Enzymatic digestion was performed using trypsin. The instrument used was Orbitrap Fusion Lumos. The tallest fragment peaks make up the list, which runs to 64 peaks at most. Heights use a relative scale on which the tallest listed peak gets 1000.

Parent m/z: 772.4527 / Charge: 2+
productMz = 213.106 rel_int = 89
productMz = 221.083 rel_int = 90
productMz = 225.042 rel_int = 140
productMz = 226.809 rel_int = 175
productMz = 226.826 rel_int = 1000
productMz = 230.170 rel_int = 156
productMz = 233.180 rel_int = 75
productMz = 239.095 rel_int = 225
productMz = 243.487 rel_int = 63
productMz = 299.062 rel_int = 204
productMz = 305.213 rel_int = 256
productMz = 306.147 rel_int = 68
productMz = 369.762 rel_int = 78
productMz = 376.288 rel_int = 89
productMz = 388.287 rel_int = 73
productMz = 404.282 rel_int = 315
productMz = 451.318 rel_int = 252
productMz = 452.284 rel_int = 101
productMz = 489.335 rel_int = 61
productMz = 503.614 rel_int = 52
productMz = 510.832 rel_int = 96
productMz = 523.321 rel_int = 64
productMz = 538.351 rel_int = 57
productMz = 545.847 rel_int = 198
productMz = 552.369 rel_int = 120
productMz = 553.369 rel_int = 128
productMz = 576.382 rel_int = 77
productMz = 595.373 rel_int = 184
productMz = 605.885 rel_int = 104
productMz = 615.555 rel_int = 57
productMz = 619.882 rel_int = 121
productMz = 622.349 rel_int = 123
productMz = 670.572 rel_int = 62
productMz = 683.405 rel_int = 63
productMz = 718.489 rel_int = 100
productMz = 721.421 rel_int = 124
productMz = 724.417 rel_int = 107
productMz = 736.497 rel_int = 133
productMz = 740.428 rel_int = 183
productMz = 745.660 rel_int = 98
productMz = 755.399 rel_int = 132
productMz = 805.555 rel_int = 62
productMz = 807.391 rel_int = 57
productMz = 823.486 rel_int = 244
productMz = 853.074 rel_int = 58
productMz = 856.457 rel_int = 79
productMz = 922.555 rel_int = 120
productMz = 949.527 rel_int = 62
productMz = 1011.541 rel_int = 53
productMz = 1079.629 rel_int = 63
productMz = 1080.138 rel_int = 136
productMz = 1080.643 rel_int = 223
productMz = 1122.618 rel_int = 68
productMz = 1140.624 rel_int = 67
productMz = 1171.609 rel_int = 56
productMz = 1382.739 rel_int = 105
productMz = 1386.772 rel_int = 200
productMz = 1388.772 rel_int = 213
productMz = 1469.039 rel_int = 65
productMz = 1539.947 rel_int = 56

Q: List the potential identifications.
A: (tmtpro)-VW(diox)VVEGSK(tmtpro)
Est. probability: 90%
Alternative assignments: none found

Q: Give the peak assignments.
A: whole tag at 305.213, a1 at 376.288, b1 at 404.282, y1 at 451.318, y2 at 538.351, y3 at 595.373, b2 at 622.349, b3 at 721.421, y4 at 724.417, y5 at 823.486, y6 at 922.555, b5 at 949.527, y7-H2O at 1122.618, y7 at 1140.624

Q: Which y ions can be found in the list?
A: y1, y2, y3, y4, y5, y6 and y7.

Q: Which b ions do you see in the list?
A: b1, b2, b3 and b5.

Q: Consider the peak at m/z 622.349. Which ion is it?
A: Ion: b2. m/z: 622.349. Corresponds to the first 2 residues (VW), charge 1+.